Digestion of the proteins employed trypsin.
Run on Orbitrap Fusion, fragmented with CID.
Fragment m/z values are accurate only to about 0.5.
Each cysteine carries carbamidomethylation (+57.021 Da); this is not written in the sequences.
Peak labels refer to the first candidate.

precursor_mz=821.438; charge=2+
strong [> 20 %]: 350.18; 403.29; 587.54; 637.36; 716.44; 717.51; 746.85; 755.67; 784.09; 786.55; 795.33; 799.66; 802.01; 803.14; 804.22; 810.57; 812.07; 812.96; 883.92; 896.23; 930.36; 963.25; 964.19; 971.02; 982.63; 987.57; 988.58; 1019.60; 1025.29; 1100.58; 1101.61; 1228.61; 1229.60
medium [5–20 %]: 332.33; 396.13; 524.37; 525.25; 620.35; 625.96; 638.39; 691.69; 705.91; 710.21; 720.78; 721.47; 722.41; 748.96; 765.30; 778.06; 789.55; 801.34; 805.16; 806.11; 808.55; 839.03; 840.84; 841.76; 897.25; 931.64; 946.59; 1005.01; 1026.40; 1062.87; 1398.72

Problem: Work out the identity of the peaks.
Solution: 332.33: y3, 403.29: y4, 587.54: y6, 716.44: y7, 930.36: y9, 987.57: y10, 1100.58: y11, 1228.61: y12, 1398.72: y14, 396.13: b4-H2O, 524.37: b5-H2O, 637.36: b6-H2O, 988.58: y10 isotope, 1101.61: y11 isotope

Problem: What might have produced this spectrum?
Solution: ENGIQLGDVEAIAGQK
ID confidence: 99%

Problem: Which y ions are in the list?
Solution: y3, y4, y6, y7, y9, y10, y11, y12 and y14.

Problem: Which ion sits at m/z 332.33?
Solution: The peak at m/z 332.33 comes from y3, that is, the last 3 residues (GQK), charge 1+.

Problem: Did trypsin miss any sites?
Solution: The peptide contains none.